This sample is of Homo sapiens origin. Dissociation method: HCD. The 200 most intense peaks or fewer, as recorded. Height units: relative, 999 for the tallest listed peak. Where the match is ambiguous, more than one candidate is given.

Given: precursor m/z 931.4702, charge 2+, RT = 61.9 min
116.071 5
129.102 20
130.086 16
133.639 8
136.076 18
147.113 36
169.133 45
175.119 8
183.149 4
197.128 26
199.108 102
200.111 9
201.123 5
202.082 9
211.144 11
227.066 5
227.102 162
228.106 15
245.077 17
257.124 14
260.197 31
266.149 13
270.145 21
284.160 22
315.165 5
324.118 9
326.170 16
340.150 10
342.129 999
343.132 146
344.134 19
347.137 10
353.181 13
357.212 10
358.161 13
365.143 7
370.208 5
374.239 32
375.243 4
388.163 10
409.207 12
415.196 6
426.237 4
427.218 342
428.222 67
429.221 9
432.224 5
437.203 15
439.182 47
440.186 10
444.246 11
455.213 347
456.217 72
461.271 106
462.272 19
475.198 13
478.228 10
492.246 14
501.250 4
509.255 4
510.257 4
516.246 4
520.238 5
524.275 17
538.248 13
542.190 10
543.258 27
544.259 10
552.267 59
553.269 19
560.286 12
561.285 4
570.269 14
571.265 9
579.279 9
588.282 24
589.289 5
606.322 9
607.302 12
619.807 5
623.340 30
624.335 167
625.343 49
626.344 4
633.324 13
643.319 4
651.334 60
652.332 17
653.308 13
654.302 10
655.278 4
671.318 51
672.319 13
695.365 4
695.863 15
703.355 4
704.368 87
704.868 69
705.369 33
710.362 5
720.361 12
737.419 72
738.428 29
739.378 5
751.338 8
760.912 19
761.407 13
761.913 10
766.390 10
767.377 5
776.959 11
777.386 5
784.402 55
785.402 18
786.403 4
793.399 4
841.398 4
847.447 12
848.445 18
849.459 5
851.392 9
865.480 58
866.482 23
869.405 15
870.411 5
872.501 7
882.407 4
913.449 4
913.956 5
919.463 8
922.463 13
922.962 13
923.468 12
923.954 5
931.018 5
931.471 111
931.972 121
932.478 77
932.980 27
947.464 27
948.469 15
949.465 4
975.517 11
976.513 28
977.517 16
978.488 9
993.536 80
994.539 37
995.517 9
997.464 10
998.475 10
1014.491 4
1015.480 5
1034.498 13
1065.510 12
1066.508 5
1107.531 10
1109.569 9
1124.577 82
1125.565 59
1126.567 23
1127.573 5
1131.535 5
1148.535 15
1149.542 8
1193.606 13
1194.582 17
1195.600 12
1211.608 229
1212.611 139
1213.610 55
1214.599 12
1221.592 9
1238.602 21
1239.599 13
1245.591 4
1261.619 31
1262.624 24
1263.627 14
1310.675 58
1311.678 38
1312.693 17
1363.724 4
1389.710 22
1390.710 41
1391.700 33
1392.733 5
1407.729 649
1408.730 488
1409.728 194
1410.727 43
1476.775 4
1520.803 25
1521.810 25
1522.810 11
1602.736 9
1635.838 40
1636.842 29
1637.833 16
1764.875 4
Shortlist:
  PEDLPVSMQQIYSNLK [secure, 99%]
Formula: C82H132N20O27S | Theoretical neutral mass: 1860.9292 Da | Mass error: -1.8 ppm | Intensity explained: 88% | Bond coverage: 15 of 15 | Taxon: Homo sapiens
Interpreted peaks: y1-18 at 129.102, y1-17 at 130.086, Imm-Y at 136.076, y1 at 147.113, internal-PV-28 at 169.133, internal-LP-28 at 183.149, internal-PV at 197.128, a2 at 199.108, a2 isotope at 200.111, internal-SN at 202.082, internal-LP at 211.144, internal-ED-18 at 227.066, b2 at 227.102, b2 isotope at 228.106, internal-ED at 245.077, internal-QQ at 257.124, y2 at 260.197, internal-PVS-18 at 266.149, internal-PVS at 284.160, internal-SNL at 315.165, b3-18 at 324.118, internal-DLP at 326.170, internal-EDL-18 at 340.150, b3 at 342.129, b3 isotope at 343.132, b3 2nd isotope at 344.134, internal-SMQ at 347.137, y3-17 at 357.212, internal-EDL at 358.161, internal-YSN at 365.143, internal-QQI at 370.208, y3 at 374.239, y3 isotope at 375.243, internal-MQQ at 388.163, a4 at 427.218, a4 isotope at 428.222, a4 2nd isotope at 429.221, b4-18 at 437.203, y4-17 at 444.246, b4 at 455.213, b4 isotope at 456.217, y4 at 461.271, y4 isotope at 462.272, internal-SMQQ at 475.198, internal-IYSN at 478.228, internal-QIYS at 492.246, internal-MQQI at 501.250, internal-PVSMQ at 543.258, internal-PVSMQ isotope at 544.259, b5 at 552.267, b5 isotope at 553.269, y5-18 at 606.322, a6 at 623.340, y5 at 624.335, y5 isotope at 625.343, y5 2nd isotope at 626.344, b6-18 at 633.324, b6 at 651.334, b6 isotope at 652.332, internal-PVSMQQ at 671.318, internal-PVSMQQ isotope at 672.319, y12-18^2+ at 695.365, y12^2+ at 704.368, y12^2+ isotope at 704.868, y12^2+ 2nd isotope at 705.369, b7-18 at 720.361, y6 at 737.419, y6 isotope at 738.428, y13^2+ at 760.912, y13^2+ isotope at 761.407, y13^2+ 2nd isotope at 761.913, y7-17 at 848.445, b8-18 at 851.392, y7 at 865.480, y7 isotope at 866.482, b8 at 869.405, b8 isotope at 870.411, precursor-18^2+ at 922.463, precursor-18^2+ isotope at 922.962, precursor-18^2+ 2nd isotope at 923.468, precursor^2+ at 931.471, precursor^2+ isotope at 931.972, precursor^2+ 2nd isotope at 932.478, precursor^2+ 3rd isotope at 932.980, y8-18 at 975.517, y8-17 at 976.513, y8-17 isotope at 977.517, y8 at 993.536, y8 isotope at 994.539, b9 at 997.464, b9 isotope at 998.475, y9 at 1124.577, y10-18 at 1193.606, y10-17 at 1194.582, y10 at 1211.608, y10 isotope at 1212.611, y10 2nd isotope at 1213.610, b11-17 at 1221.592, b11 at 1238.602, b11 isotope at 1239.599, y11 at 1310.675, y11 isotope at 1311.678, y12-18 at 1389.710, y12-17 at 1390.710, y12 at 1407.729, y12 isotope at 1408.730, y12 2nd isotope at 1409.728, y12 3rd isotope at 1410.727, y13 at 1520.803, y13 isotope at 1521.810, y13 2nd isotope at 1522.810, b14 at 1602.736, y14 at 1635.838, y14 isotope at 1636.842, y14 2nd isotope at 1637.833, y15 at 1764.875